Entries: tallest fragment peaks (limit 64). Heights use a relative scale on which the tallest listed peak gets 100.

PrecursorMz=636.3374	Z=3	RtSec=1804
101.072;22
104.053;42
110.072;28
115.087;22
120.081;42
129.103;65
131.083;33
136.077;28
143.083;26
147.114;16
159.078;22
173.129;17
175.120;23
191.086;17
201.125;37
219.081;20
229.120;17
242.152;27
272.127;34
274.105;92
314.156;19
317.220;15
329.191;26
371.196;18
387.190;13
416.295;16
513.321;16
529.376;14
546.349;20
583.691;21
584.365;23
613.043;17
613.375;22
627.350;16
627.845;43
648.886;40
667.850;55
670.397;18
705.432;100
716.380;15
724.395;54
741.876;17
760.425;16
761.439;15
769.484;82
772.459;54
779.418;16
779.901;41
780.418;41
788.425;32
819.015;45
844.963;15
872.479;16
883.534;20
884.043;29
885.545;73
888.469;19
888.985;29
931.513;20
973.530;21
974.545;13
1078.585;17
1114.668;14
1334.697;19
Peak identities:
m/z 147.114: y1 +K
m/z 131.083: y3++ +GG
m/z 931.513: y8
m/z 1078.585: y9 +F
m/z 1334.697: y12 +GAQ
m/z 667.850: y12++
m/z 724.395: y13++ +I
m/z 788.425: y14++ +Q
m/z 844.963: y15++ +I
m/z 219.081: b2 +MS
m/z 129.103: y1-H2O
m/z 779.418: y14-H2O++
m/z 314.156: b3-H2O
m/z 191.086: a2
m/z 242.152: int. IGA
m/z 101.072: imm(Q)
m/z 104.053: imm(M)
m/z 110.072: imm(H)
m/z 120.081: imm(F)
m/z 136.077: imm(Y)
First choice: MSIQIGAQFLEKHYGGK [0.99]
Precursor error: +6.9 ppm
Bond coverage: 8 of 16
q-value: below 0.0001
Source protein: Alanine dehydrogenase (DEACI_2540, A0A8S0WGR0)
Residues: 139-155
Protein's organism: Acididesulfobacillus acetoxydans
Precursor neutral mass: 1905.990 Da
Probable second peptide in the scan: SADILNEIVVAK (2+, m/z 636.37): b2 159.078, b3 274.105, y3 317.220, b4 387.190, y5 529.376, y7 772.459, y8 885.545

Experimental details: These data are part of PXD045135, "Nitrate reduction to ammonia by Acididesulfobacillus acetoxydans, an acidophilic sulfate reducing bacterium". Organism(s): Acididesulfobacillus acetoxydans. Sample conditions: strain: DSM 29876; material: cells; medium: anoxic basal medium with glycerol and yeast extract; time: mid-exponential phase; treatment: nitrate as electron acceptor (20 mM nitrate). Peptides were generated by digestion with trypsin. Acquisition details: instrument Orbitrap Exploris 480, fragmentation HCD.